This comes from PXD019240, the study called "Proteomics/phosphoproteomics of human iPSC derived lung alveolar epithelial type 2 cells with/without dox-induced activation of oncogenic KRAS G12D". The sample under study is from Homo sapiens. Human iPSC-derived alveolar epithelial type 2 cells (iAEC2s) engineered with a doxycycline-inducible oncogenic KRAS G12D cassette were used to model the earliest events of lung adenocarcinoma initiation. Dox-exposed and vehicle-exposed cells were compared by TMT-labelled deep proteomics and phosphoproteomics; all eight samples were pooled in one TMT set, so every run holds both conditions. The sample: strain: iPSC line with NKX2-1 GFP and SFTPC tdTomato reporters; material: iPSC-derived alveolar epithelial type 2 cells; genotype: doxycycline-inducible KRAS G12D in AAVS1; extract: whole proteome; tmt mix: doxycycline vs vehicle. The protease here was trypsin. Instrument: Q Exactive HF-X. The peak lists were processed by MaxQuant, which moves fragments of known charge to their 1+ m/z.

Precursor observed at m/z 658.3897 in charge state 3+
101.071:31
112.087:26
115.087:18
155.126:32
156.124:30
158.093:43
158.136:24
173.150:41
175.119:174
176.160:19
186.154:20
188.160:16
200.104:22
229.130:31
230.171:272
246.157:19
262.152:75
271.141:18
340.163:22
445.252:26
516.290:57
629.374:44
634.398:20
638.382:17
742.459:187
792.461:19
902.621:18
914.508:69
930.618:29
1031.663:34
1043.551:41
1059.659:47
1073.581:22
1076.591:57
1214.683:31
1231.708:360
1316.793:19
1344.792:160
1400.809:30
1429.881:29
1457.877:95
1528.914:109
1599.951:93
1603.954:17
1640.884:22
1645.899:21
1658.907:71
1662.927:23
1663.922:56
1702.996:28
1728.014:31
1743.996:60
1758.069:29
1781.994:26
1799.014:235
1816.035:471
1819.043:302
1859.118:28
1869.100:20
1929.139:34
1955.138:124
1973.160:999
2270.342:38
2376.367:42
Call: NTK(tmt)K(tmt)EGDLIAAQAR, probability 99%
Mods: a TMT 6/10/11-plex tag on K3 and a TMT 6/10/11-plex tag on K4
Theoretical neutral mass: 1972.1471 Da
Precursor mass error: +0.1 ppm
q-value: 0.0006
Protein's organism: Homo sapiens
Neutral mass: 1972.147 Da
Residues whose order the peaks leave open: G6-D7
Interpreted peaks: 101.071 imm. Q, 112.087 imm. R-17, 158.093 y1-17, 175.119 y1, 229.130 y2-17, 230.171 intact tag, 246.157 y2, 271.141 int(AAQ), 445.252 y4, 516.290 y5, 629.374 y6, 742.459 y7, 902.621 a4, 914.508 y9, 930.618 b4, 1031.663 a5, 1043.551 y10, 1059.659 b5, 1214.683 b7-17, 1231.708 b7, 1316.793 a8, 1344.792 b8, 1400.809 y11, 1429.881 a9, 1457.877 b9, 1528.914 b10, 1599.951 b11, 1728.014 b12, 1758.069 y12, 1859.118 y13, 1973.160 p